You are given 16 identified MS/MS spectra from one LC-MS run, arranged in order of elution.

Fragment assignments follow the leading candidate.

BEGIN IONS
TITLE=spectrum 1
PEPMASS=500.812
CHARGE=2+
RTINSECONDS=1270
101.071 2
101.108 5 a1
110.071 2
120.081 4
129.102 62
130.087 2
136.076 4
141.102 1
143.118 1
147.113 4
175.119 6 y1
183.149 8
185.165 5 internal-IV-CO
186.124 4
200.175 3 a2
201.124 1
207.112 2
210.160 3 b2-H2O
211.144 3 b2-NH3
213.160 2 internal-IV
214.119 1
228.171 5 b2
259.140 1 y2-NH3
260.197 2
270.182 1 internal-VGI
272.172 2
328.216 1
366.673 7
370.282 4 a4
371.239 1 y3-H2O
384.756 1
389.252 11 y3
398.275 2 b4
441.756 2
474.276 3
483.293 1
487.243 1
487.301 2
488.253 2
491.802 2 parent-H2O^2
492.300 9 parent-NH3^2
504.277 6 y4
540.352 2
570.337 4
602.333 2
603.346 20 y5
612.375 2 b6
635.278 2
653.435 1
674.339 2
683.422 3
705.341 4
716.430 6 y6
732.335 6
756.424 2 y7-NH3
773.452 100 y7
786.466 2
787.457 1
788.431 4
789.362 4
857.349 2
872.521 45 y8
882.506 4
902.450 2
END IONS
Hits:
1. KVGIVDLTR (high)
Molecular formula: C44H81N13O13
Cleavages seen: 7 of 8
Residues the ladder does not order: L7-T8

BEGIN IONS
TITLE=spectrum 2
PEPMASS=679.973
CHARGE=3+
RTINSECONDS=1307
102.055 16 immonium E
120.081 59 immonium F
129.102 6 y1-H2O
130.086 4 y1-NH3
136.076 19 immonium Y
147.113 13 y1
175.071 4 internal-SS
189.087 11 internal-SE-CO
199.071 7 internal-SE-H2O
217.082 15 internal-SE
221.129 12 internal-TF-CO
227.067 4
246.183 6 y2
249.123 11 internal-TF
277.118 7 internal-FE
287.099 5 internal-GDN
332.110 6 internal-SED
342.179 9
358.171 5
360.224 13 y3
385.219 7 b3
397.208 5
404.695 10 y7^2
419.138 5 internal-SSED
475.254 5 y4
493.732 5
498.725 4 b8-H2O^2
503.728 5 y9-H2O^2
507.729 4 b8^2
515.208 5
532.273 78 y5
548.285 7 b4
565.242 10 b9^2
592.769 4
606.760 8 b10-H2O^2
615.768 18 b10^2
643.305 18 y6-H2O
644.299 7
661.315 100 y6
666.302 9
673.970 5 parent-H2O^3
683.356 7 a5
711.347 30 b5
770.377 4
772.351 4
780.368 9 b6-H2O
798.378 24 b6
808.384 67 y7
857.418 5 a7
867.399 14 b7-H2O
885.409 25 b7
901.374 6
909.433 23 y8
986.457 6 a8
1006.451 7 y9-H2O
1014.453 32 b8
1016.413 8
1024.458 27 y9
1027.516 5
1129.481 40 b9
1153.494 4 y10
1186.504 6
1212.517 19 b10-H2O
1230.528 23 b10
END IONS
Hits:
1. IDRYYSSEDTFEGDNVK (high)
Molecular formula: C88H128N22O34
Cleavages seen: 14 of 16
Residues the ladder does not order: I1-R3

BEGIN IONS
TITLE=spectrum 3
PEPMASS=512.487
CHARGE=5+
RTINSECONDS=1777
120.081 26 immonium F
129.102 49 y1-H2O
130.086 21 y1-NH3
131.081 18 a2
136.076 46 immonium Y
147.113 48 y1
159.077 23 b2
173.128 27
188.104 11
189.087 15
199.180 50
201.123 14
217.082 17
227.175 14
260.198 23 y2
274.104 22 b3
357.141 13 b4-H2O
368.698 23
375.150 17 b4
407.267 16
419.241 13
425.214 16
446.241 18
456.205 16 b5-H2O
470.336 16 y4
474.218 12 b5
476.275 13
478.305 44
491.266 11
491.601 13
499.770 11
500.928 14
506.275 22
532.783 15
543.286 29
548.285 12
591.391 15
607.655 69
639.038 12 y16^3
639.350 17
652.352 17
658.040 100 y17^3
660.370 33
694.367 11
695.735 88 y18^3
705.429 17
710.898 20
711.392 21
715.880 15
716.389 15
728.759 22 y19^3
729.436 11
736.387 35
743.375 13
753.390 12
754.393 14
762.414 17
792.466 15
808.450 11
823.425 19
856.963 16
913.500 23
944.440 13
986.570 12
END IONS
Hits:
1. TGDTVLGNVRPPKEGEKYFPLIK (fairly high)
Molecular formula: C117H188N30O34
Cleavages seen: 9 of 22
Residues the ladder does not order: T1-G2, N8-F19, P20-L21

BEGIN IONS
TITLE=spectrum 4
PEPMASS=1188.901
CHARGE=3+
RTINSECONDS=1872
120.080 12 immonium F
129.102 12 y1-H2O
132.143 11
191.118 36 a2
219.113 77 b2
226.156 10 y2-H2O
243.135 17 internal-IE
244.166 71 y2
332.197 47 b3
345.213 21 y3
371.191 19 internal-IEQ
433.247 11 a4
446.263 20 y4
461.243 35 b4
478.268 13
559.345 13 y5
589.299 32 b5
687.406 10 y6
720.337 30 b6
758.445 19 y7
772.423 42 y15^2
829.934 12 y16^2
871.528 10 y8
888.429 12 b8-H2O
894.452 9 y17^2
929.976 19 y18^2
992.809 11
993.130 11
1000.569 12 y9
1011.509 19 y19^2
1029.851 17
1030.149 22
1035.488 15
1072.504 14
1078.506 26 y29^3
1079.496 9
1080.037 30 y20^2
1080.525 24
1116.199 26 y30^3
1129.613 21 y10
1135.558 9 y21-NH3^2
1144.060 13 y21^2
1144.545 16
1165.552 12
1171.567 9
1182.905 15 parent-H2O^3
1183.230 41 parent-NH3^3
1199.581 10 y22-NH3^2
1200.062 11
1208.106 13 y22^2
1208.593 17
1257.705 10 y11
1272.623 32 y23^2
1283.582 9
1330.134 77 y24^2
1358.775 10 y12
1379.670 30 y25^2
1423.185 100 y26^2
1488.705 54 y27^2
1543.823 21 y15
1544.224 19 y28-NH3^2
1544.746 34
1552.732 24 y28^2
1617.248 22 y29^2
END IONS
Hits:
1. AFIEQMSVDEQQHYAEDGGATKEEIAQITTPK (high)
Molecular formula: C153H238N40O56S
Cleavages seen: 27 of 31
Residues the ladder does not order: A1-F2, G18-A20, P31-K32

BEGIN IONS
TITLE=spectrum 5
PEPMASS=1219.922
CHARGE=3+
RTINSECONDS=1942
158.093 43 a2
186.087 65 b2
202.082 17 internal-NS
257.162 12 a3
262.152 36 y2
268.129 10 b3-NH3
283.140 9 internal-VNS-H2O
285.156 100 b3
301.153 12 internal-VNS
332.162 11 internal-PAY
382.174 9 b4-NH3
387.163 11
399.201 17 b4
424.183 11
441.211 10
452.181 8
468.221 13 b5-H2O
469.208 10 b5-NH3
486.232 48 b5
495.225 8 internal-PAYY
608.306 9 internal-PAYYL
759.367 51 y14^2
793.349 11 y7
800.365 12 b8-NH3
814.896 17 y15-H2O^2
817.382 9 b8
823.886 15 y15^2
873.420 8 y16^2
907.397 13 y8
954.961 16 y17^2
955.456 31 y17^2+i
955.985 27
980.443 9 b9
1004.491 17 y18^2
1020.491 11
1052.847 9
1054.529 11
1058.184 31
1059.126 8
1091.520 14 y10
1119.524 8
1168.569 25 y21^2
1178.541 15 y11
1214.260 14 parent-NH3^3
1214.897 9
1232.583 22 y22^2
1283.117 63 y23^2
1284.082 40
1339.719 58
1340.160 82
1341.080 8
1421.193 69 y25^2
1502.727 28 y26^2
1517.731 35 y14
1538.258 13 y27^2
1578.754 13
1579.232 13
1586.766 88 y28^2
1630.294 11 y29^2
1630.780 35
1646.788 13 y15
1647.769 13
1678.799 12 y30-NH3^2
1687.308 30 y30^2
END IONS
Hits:
1. NAVNSPAYYLTQNDVVYVEPNKSAINSSNQDSR (high)
Molecular formula: C156H241N45O57
Cleavages seen: 21 of 32
Residues the ladder does not order: N1-A2, N13-V15, P20-K22, A24-I25, S27-D31, S32-R33

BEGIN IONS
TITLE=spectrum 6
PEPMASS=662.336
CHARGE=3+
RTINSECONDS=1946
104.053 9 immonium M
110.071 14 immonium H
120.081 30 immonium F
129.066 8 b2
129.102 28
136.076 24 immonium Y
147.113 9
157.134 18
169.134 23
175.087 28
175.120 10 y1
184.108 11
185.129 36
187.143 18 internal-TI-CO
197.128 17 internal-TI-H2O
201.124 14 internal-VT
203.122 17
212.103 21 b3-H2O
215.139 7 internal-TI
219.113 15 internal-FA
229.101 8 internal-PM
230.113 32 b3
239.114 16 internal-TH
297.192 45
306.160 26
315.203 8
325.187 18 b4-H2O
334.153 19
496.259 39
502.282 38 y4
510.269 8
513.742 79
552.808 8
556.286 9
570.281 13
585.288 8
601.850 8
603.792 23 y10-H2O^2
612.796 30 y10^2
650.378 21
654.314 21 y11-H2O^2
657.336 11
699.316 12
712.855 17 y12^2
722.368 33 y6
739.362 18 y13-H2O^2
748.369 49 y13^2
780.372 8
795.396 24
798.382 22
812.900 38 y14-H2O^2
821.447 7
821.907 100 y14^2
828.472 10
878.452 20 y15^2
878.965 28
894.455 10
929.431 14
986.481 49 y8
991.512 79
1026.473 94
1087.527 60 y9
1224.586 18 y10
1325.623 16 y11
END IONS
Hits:
1. AGTIFAVTHTYTGYPMVR (high)
Molecular formula: C91H137N23O25S
Cleavages seen: 12 of 17
Residues the ladder does not order: A1-G2, Y11-T12, G13-Y14, P15-V17

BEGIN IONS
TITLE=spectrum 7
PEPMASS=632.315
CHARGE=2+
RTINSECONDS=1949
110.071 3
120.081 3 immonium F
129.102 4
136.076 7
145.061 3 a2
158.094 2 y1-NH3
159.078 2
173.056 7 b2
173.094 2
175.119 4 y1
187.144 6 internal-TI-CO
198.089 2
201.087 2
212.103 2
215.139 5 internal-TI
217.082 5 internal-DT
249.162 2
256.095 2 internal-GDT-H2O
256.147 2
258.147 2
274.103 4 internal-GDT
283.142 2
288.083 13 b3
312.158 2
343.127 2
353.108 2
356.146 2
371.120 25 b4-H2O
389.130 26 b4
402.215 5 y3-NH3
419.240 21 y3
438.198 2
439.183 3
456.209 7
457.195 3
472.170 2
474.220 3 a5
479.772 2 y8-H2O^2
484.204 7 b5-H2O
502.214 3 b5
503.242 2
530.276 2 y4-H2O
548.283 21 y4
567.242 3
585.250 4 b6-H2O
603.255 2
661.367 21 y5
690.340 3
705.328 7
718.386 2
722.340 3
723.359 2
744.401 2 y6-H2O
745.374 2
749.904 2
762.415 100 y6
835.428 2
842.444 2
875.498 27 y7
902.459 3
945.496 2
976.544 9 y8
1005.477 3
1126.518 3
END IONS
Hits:
1. DGDTITIEPFR (high)
Molecular formula: C55H86N14O20
Cleavages seen: 8 of 10
Residues the ladder does not order: D1-G2, P9-F10

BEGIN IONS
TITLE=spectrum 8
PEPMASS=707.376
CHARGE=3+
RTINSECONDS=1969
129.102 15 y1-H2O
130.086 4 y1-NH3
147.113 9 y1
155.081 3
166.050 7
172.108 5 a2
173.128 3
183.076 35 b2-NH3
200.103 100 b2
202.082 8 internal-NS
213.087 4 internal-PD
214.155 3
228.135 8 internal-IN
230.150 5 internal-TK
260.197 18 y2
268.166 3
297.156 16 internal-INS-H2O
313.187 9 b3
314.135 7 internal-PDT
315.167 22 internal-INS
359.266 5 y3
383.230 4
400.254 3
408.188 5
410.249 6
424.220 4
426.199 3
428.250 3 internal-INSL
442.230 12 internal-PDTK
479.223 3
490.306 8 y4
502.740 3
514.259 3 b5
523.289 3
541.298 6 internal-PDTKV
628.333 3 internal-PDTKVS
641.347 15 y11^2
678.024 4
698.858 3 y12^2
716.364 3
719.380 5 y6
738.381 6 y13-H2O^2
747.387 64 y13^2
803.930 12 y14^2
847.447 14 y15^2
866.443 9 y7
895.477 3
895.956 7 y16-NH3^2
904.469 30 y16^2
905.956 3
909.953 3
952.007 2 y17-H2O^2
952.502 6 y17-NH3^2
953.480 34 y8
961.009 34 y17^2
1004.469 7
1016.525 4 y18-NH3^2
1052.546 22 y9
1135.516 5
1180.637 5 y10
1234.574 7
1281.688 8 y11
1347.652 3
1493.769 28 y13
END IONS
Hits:
1. AQINSLPDTKVSFNDMVLK (high)
Molecular formula: C93H154N24O30S
Cleavages seen: 16 of 18
Residues the ladder does not order: A1-Q2, N14-D15

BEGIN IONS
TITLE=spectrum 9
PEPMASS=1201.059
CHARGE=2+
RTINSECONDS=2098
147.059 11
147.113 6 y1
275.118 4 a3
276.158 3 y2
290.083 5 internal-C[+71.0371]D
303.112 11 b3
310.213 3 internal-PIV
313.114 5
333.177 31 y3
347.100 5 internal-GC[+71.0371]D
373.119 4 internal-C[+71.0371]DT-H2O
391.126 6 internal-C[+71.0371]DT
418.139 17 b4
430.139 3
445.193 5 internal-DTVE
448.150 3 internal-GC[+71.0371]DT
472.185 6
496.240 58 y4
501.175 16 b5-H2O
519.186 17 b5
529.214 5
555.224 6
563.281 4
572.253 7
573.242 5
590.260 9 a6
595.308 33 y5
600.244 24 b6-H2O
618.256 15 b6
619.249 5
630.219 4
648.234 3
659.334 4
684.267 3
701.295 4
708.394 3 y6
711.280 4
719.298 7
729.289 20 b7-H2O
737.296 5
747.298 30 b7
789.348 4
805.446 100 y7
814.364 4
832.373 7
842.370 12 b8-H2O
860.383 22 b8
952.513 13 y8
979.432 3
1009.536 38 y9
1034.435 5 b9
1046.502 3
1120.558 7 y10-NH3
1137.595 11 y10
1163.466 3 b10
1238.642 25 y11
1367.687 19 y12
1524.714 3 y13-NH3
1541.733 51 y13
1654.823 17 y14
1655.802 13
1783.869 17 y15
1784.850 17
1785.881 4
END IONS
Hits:
1. AGC[+71.0371]DTVEIC[+71.0371]ETQGFPIVYGEK (fairly high)

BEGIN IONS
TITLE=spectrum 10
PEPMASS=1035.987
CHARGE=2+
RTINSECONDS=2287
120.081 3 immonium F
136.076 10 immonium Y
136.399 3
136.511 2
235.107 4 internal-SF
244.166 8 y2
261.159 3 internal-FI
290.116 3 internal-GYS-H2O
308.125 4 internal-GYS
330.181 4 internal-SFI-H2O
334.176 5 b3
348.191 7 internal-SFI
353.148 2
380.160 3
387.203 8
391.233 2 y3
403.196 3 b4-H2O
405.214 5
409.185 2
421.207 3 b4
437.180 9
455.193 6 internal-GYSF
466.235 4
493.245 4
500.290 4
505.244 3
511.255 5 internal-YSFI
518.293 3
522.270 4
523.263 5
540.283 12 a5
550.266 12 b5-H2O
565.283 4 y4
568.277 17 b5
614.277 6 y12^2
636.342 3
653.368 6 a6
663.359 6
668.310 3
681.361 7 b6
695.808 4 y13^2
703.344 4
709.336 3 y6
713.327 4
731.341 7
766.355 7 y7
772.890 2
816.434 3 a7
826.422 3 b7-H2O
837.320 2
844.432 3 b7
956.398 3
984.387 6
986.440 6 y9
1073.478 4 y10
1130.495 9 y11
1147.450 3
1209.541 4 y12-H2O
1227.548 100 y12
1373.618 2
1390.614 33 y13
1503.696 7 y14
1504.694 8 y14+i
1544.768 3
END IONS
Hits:
1. IGYSFIYPGSGYGGSC[+71.0371]FPK (fairly high)

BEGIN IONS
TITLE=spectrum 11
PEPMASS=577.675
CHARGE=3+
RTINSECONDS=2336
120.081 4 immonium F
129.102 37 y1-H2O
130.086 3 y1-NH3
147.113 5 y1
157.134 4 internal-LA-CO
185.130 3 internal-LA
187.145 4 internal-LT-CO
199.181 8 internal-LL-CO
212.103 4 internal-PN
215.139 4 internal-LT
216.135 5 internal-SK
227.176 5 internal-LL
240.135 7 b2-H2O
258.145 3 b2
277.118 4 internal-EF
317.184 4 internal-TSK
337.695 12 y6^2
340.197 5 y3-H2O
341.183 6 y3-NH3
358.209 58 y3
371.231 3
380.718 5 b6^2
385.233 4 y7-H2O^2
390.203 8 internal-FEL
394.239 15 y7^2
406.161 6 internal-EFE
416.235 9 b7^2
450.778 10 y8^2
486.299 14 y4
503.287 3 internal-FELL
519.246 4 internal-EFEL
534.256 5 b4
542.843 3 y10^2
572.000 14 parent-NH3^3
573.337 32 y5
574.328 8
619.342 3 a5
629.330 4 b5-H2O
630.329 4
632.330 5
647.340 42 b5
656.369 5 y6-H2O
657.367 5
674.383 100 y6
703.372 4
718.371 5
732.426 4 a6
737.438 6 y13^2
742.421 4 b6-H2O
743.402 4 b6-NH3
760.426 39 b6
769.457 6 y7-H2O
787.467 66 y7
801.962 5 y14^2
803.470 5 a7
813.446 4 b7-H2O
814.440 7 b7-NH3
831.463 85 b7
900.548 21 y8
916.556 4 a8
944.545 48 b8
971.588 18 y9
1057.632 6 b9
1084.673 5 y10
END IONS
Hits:
1. KEFELLALLTSKPNK (high)
Molecular formula: C80H135N19O23
Cleavages seen: 12 of 14
Residues the ladder does not order: F3-E4, P13-N14

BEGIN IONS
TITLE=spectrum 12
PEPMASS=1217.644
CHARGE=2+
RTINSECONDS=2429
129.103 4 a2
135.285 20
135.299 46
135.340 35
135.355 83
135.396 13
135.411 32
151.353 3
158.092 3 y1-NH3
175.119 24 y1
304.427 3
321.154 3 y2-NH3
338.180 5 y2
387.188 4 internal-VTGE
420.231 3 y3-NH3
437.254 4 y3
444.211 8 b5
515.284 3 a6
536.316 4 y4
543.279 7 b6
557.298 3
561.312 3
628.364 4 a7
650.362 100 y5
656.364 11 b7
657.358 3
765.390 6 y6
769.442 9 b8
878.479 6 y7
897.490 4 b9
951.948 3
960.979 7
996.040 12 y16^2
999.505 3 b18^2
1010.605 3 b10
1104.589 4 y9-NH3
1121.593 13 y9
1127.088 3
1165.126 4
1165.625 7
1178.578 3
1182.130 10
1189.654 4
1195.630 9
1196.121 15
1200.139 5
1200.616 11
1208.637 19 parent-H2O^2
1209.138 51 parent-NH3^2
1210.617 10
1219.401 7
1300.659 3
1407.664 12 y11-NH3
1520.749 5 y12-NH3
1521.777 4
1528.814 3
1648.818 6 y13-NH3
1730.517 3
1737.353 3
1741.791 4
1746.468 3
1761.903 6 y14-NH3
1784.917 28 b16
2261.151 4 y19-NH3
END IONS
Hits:
1. GVTGEVLLQLC[+71.0371]ESRLDNVVYR (fairly high)

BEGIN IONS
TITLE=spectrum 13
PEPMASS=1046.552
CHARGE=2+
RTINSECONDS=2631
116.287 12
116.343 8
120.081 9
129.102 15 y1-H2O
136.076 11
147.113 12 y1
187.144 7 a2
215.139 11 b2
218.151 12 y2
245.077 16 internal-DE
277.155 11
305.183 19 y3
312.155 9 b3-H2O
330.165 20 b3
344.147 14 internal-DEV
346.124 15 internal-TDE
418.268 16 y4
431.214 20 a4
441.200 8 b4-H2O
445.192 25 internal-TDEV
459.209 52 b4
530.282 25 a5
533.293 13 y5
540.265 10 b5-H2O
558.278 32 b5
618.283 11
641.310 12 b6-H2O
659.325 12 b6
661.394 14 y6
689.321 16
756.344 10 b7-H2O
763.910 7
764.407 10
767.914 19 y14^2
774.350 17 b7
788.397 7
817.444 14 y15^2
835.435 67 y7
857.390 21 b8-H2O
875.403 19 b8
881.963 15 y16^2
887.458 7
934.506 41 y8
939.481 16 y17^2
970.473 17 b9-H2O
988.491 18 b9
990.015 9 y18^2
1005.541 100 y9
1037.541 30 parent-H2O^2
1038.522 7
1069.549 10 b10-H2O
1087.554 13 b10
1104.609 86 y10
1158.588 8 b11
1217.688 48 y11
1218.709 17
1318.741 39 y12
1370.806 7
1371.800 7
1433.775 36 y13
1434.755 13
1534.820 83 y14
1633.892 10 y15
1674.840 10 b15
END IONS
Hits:
1. LTDEVTDTLVAVC[+71.0371]KDLSAK (fairly high)

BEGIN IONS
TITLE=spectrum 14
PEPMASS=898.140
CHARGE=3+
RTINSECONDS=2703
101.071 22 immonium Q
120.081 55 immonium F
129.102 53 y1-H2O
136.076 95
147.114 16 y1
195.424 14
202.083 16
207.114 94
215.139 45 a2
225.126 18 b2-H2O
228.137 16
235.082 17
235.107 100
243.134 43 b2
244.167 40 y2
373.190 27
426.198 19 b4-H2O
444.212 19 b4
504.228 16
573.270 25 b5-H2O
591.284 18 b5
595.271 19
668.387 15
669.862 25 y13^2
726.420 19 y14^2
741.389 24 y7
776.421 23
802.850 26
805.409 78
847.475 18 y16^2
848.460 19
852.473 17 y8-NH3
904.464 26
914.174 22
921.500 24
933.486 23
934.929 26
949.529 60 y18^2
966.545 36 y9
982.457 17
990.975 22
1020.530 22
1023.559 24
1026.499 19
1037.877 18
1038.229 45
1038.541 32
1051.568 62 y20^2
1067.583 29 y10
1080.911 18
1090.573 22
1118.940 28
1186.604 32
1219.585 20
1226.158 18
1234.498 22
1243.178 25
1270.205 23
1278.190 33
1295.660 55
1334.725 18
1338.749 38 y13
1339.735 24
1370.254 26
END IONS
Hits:
1. ELSNFGFGFIEIGTLTPKPQTGNPK (high)
Molecular formula: C124H190N30O37
Cleavages seen: 12 of 24
Residues the ladder does not order: E1-L2, S3-N4, G6-F7, G8-F9, I10-E11, G13-L15, P17-K18, P19-N23

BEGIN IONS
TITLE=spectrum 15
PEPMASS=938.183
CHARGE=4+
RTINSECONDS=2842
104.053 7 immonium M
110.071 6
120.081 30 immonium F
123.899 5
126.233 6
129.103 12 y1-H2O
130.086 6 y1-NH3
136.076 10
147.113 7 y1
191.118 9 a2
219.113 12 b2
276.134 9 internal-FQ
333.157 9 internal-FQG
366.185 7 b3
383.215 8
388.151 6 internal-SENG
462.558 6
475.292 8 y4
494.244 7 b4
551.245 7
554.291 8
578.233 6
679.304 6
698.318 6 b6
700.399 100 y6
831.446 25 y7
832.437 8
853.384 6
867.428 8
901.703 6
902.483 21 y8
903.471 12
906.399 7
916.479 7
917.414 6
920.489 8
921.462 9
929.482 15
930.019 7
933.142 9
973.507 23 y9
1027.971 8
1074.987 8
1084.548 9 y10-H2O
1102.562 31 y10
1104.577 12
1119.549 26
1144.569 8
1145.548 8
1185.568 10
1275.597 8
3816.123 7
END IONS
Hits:
1. AFFQGFDFGQETAQEEFSENGPAIEAAMPQSLQK (fairly high)
Molecular formula: C167H241N41O56S
Cleavages seen: 11 of 33
Residues the ladder does not order: A1-F2, G5-F6, D7-I24, P29-Q30, S31-Q33

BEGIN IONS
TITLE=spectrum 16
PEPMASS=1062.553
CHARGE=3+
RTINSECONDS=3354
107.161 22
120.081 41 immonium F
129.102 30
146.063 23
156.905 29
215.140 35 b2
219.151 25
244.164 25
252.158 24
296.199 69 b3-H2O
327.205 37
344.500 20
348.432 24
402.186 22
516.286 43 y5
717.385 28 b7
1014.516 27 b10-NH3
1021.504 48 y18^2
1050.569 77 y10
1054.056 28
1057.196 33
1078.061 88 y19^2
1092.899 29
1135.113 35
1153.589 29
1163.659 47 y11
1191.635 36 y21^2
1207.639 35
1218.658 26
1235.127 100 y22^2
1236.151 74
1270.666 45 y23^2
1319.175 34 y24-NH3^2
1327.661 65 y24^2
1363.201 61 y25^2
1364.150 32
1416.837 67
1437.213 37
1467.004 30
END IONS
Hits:
1. LTVFANASNLLNEEYTEILGFTTKGANVR (fairly high)
Molecular formula: C142H225N37O46
Cleavages seen: 11 of 28
Residues the ladder does not order: L1-T2, V3-F4, N9-L10, N12-I18, G20-K24, G25-R29

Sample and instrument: The study covers Cellulophaga lytica and Pseudosulfitobacter pseudonitzschiae. Conditions of this sample: material: cells from agar colonies; medium: RMAR agar (1.2% agar). Protein digestion was performed with trypsin. MS/MS on Orbitrap Exploris 480, fragmentation by HCD.